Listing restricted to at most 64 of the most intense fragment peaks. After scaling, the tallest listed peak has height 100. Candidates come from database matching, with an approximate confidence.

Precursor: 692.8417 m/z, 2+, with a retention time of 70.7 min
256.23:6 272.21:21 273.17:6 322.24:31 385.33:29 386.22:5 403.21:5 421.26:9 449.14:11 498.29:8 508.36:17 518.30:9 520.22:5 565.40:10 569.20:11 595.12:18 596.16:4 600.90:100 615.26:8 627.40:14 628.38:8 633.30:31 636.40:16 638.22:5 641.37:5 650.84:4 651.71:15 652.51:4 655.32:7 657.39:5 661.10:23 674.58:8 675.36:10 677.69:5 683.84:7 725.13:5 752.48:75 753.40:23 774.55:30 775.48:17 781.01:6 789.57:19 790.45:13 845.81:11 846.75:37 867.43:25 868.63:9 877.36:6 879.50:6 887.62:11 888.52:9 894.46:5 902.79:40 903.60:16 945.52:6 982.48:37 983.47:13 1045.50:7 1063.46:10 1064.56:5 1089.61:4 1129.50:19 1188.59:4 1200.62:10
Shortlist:
* LAAM[Oxidation]DDPFSVFR | 99%
Modifications: oxidation on M4
Elemental formula: C62H93N15O19S
Monoisotopic mass: 1383.6493 Da
Error: +14.1 ppm
Matched intensity: 56%
Cleavages seen: 10 of 11
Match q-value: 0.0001
Fragment ions: 600.90 = y10²⁺; 752.48 = y6; 982.48 = y8; 322.24 = y2; 633.30 = b6; 385.33 = b4-H2O; 867.43 = y7; 753.40 = y6 iso1; 1129.50 = y9; 508.36 = y4; 636.40 = y11²⁺; 627.40 = y11-H2O²⁺; 983.47 = y8 iso1; 565.40 = y9²⁺; 1063.46 = b10; 1200.62 = y10; 421.26 = y3; 518.30 = b5; 868.63 = y7 iso1; 615.26 = b6-H2O; 655.32 = y5; 1045.50 = b10-H2O; 683.84 = p-H2O²⁺; 877.36 = b8; 256.23 = b3; 403.21 = b4; 1064.56 = b10 iso1

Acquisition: Sample conditions: organism: Azotobacter chroococcum; strain: NCIMB 8003; material: cells. Digested with trypsin. The mass spectrometer used was Orbitrap Fusion, with CID as the fragmentation method. Fragment masses are of low resolution, good to about 0.5 m/z.